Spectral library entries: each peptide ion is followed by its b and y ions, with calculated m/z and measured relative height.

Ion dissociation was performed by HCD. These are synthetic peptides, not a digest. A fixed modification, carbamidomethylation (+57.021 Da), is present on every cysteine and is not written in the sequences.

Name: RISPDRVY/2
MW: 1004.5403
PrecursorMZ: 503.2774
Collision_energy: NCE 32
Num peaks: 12
182.0812 38 y1+
270.1924 9 b2+
281.1496 11 y2+
357.2245 27 b3+
363.2063 100 b6++
412.7405 16 b7++
437.2507 75 y3+
552.2776 15 y4+
569.3042 81 b5+
649.3304 21 y5+
736.3624 56 y6+
849.4465 38 y7+

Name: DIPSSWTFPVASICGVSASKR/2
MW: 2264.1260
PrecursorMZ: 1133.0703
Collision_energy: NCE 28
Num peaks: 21
175.1190 8 y1+
229.1183 3 b2+
390.2459 6 y3+
548.3151 11 y5+
666.3586 8 y13++
686.3144 6 b6+
704.4050 6 y7+
739.8928 11 y14++
787.3621 11 b7+
790.4167 6 y15++
864.4356 11 y8+
883.4564 6 y16++
926.9724 6 y17++
934.4305 11 b8+
977.5197 6 y9+
1019.0148 100 y19++
1064.5518 19 y10+
1075.5568 11 y20++
1135.5889 14 y11+
1331.7100 72 y13+
1478.7784 11 y14+

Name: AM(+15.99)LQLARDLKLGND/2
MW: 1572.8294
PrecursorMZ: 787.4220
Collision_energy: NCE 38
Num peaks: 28
134.0448 4 y1+
219.0798 100 b2+
248.0877 36 y2+
305.1092 17 y3+
332.1638 26 b3+
418.1932 21 y4+
458.2395 5 b8++
460.2224 8 b4+
501.2724 4 y9++
546.2882 22 y5+
573.3065 4 b5+
578.8290 2 b10++
621.8437 5 y11++
635.3710 9 b11++
659.3723 12 y6+
663.8818 4 b12++
678.3857 9 y12++
720.9032 5 b13++
774.3992 3 y7+
915.4717 25 b8+
930.5003 11 y8+
1001.5374 31 y9+
1028.5558 21 b9+
1114.6215 34 y10+
1156.6506 11 b10+
1242.6801 20 y11+
1269.7347 2 b11+
1355.7642 19 y12+

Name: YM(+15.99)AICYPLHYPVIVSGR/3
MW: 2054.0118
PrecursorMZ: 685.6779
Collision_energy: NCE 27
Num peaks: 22
311.1060 18 b2+
319.1725 2 y3+
364.2267 2 y7++
382.1431 11 b3+
418.2408 2 y4+
495.2272 3 b4+
514.2878 6 y9++
531.3250 3 y5+
583.2621 6 b9++
619.3562 16 y11++
655.2578 2 b5+
664.7938 3 b10++
700.8879 11 y12++
727.4461 32 y7+
780.9032 34 y13++
818.3212 2 b6+
837.4453 26 y14++
872.9638 100 y15++
890.5094 14 y8+
946.4815 9 y16++
1027.5684 6 y9+
1237.7052 8 y11+

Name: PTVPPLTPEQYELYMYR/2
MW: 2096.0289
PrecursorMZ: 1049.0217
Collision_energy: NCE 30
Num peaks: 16
175.1190 3 y1+
199.1077 9 b2+
298.1761 3 b3+
469.2228 3 y3+
632.2861 3 y4+
696.3187 5 y10++
706.4134 3 b7+
745.3702 3 y5+
851.9109 6 y13++
900.4373 100 y14++
1165.5347 5 y8+
1391.6300 33 y10+
1492.6777 8 y11+
1605.7617 3 y12+
1702.8146 6 y13+
1799.8673 5 y14+

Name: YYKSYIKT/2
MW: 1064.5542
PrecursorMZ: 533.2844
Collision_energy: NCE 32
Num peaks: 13
120.0655 58 y1+
248.1605 62 y2+
327.1339 18 b2+
361.2445 6 y3+
370.2211 13 y6++
451.7527 19 y7++
455.2289 14 b3+
542.2609 22 b4+
611.3399 45 y5+
705.3243 30 b5+
739.4349 100 y6+
818.4083 67 b6+
902.4982 34 y7+

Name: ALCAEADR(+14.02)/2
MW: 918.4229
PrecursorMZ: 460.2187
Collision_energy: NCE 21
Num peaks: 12
185.1284 25 b2+
189.1346 3 y1+
304.1616 2 y2+
345.1591 22 b3+
368.1581 100 y6++
375.1987 11 y3+
416.1962 3 b4+
424.7002 12 y7++
504.2412 22 y4+
545.2388 2 b5+
575.2784 49 y5+
735.3090 73 y6+

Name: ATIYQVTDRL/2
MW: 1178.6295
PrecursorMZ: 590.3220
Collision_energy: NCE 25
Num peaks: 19
132.1019 1 y1+
173.0921 19 b2+
286.1761 18 b3+
288.2030 5 y2+
366.2060 5 y6++
403.2299 11 y3+
447.7376 21 y7++
449.2395 14 b4+
504.2776 79 y4+
524.7747 15 b9++
554.8035 5 y9++
577.2980 9 b5+
603.3461 60 y5+
676.3665 7 b6+
731.4046 71 y6+
777.4141 1 b7+
894.4680 100 y7+
1007.5520 24 y8+
1048.5422 2 b9+

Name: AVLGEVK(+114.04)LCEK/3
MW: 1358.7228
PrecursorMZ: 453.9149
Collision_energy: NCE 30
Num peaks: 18
147.1128 20 y1+
171.1128 100 b2+
276.1554 15 y2+
284.1969 4 b3+
396.2076 12 y5++
436.1860 55 y3+
445.7419 33 y6++
470.2609 2 b5+
510.2632 25 y7++
538.7739 45 y8++
549.2701 77 y4+
569.3293 1 b6+
595.3159 42 y9++
644.8501 1 y10++
791.4080 66 y5+
890.4764 32 y6+
1019.5190 13 y7+
1076.5405 34 y8+

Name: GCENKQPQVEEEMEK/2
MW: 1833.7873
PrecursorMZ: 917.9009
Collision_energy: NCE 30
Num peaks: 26
147.1128 8 y1+
218.0594 11 b2+
276.1554 7 y2+
347.1020 5 b3+
407.1959 8 y3+
461.1449 6 b4+
536.2385 8 y4+
589.2399 11 b5+
665.2811 8 y5+
687.8321 3 y11++
714.8066 2 b12++
717.2985 49 b6+
744.8536 6 y12++
780.3268 1 b13++
794.3237 14 y6+
809.3749 5 y13++
844.8481 2 b14++
893.3921 7 y7+
942.4098 3 b8+
1021.4506 2 y8+
1041.4781 8 b9+
1118.5034 100 y9+
1170.5208 3 b10+
1246.5620 16 y10+
1374.6570 3 y11+
1428.6060 2 b12+